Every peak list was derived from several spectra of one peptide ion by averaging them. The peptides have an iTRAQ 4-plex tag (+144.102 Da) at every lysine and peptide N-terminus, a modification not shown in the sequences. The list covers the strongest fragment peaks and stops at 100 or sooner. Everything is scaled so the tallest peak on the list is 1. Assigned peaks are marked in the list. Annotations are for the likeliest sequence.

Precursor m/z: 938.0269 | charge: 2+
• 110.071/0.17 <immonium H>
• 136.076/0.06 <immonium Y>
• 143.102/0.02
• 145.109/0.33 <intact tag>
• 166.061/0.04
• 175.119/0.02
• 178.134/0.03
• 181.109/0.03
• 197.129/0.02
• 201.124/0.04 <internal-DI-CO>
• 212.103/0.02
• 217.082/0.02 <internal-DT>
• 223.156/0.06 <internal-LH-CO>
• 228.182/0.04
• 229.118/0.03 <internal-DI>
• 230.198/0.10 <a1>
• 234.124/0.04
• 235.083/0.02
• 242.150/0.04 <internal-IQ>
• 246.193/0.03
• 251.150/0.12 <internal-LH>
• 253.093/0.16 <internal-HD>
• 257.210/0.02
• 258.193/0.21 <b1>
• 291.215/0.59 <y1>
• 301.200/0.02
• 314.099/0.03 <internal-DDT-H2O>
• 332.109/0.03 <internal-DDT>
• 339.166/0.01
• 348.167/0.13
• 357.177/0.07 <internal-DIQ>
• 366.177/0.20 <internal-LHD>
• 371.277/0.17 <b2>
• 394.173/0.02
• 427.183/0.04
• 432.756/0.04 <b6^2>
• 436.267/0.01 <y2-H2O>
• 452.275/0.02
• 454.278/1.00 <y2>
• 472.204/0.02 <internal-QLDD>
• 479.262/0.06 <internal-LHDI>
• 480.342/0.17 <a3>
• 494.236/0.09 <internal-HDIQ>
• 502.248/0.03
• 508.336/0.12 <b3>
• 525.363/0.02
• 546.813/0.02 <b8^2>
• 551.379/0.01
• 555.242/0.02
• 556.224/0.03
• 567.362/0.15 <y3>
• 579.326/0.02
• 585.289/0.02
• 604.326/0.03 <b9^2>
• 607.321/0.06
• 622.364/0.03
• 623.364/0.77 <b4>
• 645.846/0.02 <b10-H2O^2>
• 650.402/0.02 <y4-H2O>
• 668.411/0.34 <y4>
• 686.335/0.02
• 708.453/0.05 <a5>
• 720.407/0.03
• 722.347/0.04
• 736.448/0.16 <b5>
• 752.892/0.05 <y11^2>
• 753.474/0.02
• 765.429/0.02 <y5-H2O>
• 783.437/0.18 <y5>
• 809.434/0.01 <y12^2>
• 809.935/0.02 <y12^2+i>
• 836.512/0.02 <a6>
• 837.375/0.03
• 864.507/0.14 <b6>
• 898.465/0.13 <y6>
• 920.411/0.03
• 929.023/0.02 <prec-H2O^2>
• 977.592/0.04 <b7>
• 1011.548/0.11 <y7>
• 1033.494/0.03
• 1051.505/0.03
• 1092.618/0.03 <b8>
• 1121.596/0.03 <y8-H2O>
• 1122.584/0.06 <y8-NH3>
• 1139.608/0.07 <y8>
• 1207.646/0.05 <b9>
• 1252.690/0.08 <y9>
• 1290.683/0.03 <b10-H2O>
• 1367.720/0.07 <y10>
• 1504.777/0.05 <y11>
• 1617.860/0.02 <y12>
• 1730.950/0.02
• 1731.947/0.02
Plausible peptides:
- ILHDIQLDDTIYK - high, 99%
Modified residues: only the fixed ones; Residues the ladder does not order: none

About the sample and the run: Sample species: Plasmodium falciparum. Spectra were acquired by HCD fragmentation.